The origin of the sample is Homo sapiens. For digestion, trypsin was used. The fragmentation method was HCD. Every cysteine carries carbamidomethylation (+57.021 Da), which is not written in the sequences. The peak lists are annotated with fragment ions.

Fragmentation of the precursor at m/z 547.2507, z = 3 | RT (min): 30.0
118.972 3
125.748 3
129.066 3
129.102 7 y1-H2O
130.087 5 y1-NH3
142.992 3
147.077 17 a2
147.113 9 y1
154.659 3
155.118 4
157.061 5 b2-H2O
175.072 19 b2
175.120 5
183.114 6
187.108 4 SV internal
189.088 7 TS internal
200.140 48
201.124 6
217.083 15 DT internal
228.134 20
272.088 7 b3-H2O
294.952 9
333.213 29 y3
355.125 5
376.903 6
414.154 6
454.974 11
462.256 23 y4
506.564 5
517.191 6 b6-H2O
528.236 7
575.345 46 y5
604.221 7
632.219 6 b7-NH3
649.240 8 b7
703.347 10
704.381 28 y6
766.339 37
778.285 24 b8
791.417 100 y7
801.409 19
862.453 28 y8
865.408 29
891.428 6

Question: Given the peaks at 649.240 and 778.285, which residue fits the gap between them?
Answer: Gap: 129.045 | Match: glutamate (E) | Residue mass: 129.043

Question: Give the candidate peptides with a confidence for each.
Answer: SSDTSGNEASEIESVK (prob. 99%)

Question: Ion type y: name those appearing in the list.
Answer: y1, y3, y4, y5, y6, y7 and y8.

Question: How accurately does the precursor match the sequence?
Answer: Error +5.0 ppm vs. calculated m/z 547.2480.

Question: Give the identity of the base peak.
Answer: m/z: 791.417 | Ion: y7 | Description: the last 7 residues (SEIESVK), charge 1+

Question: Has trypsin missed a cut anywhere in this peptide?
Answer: No site was missed.